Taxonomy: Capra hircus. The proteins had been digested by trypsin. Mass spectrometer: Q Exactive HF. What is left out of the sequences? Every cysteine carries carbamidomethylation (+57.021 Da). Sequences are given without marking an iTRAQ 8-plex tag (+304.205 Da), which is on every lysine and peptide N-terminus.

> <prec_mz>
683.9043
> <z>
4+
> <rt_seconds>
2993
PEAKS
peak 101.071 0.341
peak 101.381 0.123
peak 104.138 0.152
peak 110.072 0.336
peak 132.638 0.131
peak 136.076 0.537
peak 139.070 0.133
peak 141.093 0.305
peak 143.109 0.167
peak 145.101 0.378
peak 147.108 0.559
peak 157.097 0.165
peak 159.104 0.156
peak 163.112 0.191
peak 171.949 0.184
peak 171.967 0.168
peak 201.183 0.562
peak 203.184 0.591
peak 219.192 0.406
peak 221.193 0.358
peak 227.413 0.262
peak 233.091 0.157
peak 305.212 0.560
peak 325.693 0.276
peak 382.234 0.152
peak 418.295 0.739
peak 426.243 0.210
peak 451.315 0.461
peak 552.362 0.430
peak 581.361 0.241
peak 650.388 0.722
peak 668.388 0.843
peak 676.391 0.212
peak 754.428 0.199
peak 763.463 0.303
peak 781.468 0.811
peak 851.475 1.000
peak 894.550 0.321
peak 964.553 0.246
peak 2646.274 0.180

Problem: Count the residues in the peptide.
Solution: 16 amino acid residues.

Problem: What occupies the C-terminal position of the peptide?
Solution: Lysine, K.

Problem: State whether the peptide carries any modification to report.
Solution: Modifications to report: none.

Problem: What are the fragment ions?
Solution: imm Q (101.071); imm Y (136.076); tag ion (305.212); b1 (418.295); y5++ (426.243); y1 (451.315); y2 (552.362); b2 (581.361); b3-H2O (650.388); b3 (668.388); int(ENK) (676.391); y4 (754.428); b4-H2O (763.463); b4 (781.468); y5 (851.475); b5 (894.550); y6 (964.553)

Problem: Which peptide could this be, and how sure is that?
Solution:
1. IYSLIQAENKIPSDTK - 99%

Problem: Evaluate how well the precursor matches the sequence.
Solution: The error is -0.3 ppm relative to the theoretical m/z of 683.9045.